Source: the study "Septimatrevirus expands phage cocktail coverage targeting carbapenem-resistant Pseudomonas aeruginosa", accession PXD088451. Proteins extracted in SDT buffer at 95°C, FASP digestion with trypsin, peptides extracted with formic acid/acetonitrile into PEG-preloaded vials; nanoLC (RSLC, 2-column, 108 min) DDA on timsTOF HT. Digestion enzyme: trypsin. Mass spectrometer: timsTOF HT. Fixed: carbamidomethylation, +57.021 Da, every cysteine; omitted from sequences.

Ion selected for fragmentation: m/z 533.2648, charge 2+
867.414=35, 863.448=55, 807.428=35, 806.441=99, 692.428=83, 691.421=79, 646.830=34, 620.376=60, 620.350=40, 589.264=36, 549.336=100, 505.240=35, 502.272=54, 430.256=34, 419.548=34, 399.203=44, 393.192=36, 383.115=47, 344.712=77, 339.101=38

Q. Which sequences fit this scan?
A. DSGDAAALFAK, probability 0.99

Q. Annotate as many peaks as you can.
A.
* 549.336 = y5
* 620.376 = y6
* 691.421 = y7
* 806.441 = y8
* 863.448 = y9

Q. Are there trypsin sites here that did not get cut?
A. The peptide contains none.